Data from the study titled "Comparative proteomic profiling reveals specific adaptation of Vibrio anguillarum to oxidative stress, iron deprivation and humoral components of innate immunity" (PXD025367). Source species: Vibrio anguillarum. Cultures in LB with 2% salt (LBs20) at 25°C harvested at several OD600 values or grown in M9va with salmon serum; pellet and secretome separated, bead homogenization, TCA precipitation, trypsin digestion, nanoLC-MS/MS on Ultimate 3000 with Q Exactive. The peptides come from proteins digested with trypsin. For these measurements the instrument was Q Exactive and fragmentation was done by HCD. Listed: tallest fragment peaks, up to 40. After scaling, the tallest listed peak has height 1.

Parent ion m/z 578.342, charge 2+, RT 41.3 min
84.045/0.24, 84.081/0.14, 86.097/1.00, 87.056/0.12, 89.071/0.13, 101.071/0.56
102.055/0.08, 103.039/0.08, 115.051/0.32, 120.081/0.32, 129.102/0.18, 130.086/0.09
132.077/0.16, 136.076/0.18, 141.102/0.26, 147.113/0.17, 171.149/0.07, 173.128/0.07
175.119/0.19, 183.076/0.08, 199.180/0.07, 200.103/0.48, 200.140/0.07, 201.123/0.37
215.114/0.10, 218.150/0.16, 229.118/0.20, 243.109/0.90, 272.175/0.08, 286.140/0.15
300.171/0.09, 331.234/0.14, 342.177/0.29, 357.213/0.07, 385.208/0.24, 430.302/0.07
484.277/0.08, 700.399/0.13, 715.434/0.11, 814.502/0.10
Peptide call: [+43.0058]-AQVVADVVIAK, 80%
Neutral mass: 1154.669 Da
Fragment annotation: y1 at 147.113; y2 at 218.150; y3 at 331.234; y4 at 430.302; y7 at 715.434; y8 at 814.502; b1 at 115.051; b2 at 243.109; b3 at 342.177; y1-H2O at 129.102; y1-NH3 at 130.086; y2-H2O at 200.140; y2-NH3 at 201.123; a1 at 87.056; a2 at 215.114; int(VAD) at 286.140; int(VVAD) at 385.208; Q-NH3 immonium at 84.045; K-NH3 immonium at 84.081; L/I immonium at 86.097; Q immonium at 101.071